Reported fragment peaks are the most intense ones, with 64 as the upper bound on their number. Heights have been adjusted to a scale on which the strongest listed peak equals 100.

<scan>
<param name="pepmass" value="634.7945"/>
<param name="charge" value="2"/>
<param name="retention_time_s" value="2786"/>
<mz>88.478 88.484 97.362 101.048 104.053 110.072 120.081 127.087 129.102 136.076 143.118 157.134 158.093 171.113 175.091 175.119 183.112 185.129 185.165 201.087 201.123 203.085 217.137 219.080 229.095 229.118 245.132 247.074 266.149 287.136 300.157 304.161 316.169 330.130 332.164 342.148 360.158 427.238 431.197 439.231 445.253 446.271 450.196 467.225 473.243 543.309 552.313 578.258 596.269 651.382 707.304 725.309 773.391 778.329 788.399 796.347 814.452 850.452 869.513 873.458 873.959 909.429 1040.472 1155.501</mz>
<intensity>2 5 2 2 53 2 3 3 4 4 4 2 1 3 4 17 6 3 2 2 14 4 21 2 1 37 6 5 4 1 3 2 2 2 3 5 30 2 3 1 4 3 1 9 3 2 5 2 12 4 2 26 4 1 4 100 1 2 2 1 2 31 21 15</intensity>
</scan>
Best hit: LDMIAEEYER, high, 99%
Chemical formula: C54H85N13O20S
Monoisotopic mass: 1267.5755 Da
Error: -0.8 ppm
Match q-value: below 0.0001
From protein: DNA gyrase subunit B (gyrB, A1AZ36)
Protein's organism: Paracoccus denitrificans
Neutral mass: 1267.574 Da
Peak labels:
ion	m/z
y6	796.347
imm(M)	104.053
b2	229.118
y7	909.429
b3	360.158
y5	725.309
int. MI-CO	217.137
y8	1040.472
y1	175.119
y9	1155.501
a2	201.123
y4	596.269
y3	467.225
int. MI	245.132
int. DM	247.074
b3-H2O	342.148
imm(Y)	136.076
int. DMIA	431.197
a3	332.164
int. IA	185.129
b4	473.243
int. IA-CO	157.134
int. AEE	330.130
y2	304.161
y5-H2O	707.304
int. AE	201.087
int. DM-CO	219.080
y9++	578.258
int. MIA	316.169
y2-NH3	287.136
y3-NH3	450.196
y1-NH3	158.093

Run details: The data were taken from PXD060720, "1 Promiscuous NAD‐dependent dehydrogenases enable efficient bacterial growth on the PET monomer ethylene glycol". This one is from Paracoccus denitrificans SD1. The proteins were cleaved with trypsin. The mass spectrometer used was Orbitrap Exploris 480, with HCD as the fragmentation method.